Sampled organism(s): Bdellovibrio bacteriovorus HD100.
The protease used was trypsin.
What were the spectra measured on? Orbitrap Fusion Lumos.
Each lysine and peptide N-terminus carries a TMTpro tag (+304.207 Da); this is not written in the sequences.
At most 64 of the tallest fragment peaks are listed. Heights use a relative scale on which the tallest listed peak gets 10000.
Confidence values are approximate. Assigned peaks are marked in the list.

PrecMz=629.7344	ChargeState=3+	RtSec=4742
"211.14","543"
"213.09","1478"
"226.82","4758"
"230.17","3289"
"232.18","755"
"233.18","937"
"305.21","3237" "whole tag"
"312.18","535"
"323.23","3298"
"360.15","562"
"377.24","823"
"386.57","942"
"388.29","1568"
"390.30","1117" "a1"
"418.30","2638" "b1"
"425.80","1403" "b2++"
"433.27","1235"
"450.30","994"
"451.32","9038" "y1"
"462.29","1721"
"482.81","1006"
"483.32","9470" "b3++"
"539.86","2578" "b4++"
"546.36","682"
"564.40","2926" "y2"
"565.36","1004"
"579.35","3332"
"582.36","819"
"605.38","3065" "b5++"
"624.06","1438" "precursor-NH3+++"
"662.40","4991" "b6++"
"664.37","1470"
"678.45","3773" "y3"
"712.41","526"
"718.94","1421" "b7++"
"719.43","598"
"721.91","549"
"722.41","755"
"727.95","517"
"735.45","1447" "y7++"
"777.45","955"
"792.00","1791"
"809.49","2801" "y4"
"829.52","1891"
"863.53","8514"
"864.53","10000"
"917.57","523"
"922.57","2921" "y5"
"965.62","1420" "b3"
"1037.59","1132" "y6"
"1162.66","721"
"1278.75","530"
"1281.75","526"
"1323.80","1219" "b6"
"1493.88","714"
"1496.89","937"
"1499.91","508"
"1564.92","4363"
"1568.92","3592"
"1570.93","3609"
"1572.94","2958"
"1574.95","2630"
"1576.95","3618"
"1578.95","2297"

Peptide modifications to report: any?
Negative.

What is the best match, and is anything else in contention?
LKDLMNLK (firm, 99%)

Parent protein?
Flagellar motor switch protein FliM (fliM, Q6MI46), residues 280 to 287.

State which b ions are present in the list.
b1, b2, b3, b4, b5, b6 and b7.

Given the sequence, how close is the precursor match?
The calculated value is m/z 629.7354, and the resulting error is -1.6 ppm.